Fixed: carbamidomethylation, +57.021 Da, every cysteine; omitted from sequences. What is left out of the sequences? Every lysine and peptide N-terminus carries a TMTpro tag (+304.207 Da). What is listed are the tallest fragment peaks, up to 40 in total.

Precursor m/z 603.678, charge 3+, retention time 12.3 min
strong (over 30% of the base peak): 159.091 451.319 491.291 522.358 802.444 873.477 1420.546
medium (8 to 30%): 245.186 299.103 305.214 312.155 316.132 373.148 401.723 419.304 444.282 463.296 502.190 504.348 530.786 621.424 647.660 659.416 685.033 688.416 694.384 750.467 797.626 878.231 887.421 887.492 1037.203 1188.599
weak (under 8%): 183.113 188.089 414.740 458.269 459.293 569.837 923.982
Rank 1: WPVDAWEVAK
Certainty: almost certain, 99%
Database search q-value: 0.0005 | Source protein: Uncharacterized protein CXorf38 (CXorf38, Q8TB03) | Protein positions: 108-117 | Species: Homo sapiens | Precursor neutral mass: 1808.012 Da | Residues the ladder does not order: P2-D4
Identified fragments: 451.319 (y1 +K) | 522.358 (y2 +A) | 621.424 (y3 +V) | 750.467 (y4 +E) | 491.291 (b1 +W) | 802.444 (b4 +PVD) | 873.477 (b5 +A) | 1188.599 (b7 +WE) | 504.348 (y2-18) | 463.296 (a1) | 659.416 (a3) | 312.155 (internal-PVD) | 373.148 (internal-DAW) | 502.190 (internal-DAWE) | 159.091 (W immonium) | 305.214 (intact tag)

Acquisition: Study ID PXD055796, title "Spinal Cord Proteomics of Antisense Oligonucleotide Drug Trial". Sample organism: Homo sapiens. Post-mortem spinal cord tissue from C9orf72 ALS patients treated with the antisense oligonucleotide BIIB078, untreated C9orf72 ALS cases and controls was profiled by global proteomics to assess target engagement and proteome changes. Samples were TMT-multiplexed in two batches, each fractionated offline by high-pH reversed-phase chromatography. Recorded for this sample: run type: fraction series; material: spinal cord tissue; extract: high-pH reversed-phase peptide fraction; fraction: 06. Enzyme used for proteolysis: trypsin. MS/MS on Orbitrap Astral, fragmentation by HCD.